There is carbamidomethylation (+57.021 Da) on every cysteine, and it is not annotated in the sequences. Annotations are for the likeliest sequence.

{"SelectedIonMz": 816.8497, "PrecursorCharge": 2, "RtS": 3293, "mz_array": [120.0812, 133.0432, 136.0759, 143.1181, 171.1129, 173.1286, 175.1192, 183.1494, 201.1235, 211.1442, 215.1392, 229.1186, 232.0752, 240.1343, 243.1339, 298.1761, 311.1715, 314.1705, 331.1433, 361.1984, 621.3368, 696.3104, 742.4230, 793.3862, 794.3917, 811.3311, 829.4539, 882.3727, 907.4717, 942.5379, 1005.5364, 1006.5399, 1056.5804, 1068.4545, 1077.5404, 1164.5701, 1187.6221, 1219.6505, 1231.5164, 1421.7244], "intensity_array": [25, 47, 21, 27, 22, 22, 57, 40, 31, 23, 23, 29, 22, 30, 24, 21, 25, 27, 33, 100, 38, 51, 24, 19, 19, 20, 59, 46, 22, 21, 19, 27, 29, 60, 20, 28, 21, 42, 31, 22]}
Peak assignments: 175.1192 y1 +R; 361.1984 y2 +W; 696.3104 y5 +GYD; 811.3311 y6 +D; 882.3727 y7 +A; 1068.4545 y8 +W; 1231.5164 y9 +Y; 171.1129 b2 +GL; 331.1433 b3 +C; 143.1181 a2; 133.0432 C(cam) immonium; 136.0759 Y immonium
Assignment: GLCAYWADGYDWR
Confidence: very high
Modifications: only the fixed ones | Precursor mass error: +1.3 ppm | Matched intensity: 41% | Bond coverage: 9 of 12 | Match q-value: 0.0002 | Source protein: Epoxide hydrolase (FRAAL3740, Q0RJC9) | Residues: 52-64 | Organism: Frankia alni | Measured neutral mass: 1631.685 Da

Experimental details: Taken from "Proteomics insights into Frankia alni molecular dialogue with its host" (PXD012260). The sample derives from Frankia alni ACN14a. Sample details: strain: ACN14a. The proteins underwent trypsin digestion. Instrument: Q Exactive.